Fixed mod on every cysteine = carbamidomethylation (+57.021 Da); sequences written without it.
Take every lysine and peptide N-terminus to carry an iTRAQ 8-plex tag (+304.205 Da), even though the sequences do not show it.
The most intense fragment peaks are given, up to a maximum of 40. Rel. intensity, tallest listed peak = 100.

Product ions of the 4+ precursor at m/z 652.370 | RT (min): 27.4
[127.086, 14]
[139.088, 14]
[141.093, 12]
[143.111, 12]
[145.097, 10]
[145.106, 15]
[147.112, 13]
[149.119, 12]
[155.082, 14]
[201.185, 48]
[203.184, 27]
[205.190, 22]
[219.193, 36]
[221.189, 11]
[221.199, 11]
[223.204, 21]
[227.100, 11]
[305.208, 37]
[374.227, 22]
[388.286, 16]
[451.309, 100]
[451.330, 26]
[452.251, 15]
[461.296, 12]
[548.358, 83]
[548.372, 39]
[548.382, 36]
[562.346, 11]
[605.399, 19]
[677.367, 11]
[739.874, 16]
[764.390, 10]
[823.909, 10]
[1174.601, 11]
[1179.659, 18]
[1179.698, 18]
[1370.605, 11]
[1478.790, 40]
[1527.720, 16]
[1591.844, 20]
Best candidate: SKPEEPSDLIGPEAPK 0.90
PTMs: only the fixed ones; Formula: C95[13C]21H192N27[15N]3O36; Calculated monoisotopic mass: 2605.4731 Da; Share of listed intensity explained: 23%; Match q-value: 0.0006; Source protein: NF-kappa-B-activating protein C-terminal domain-containing protein (NKAP, A0ABI7VV66); Residues: 289-304; Protein's organism: Felis catus; Neutral mass: 2605.451 Da
Peak assignments: y1 at 451.309, b3^2 at 461.296, y2 at 548.372, b5 at 1179.698, b8 at 1478.790

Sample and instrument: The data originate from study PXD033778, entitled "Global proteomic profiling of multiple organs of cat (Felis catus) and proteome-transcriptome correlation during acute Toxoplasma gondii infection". Species sampled: Felis catus. Conditions of this sample: time: 7 days post-infection. For digestion, trypsin was used. Source instrument: TripleTOF 5600.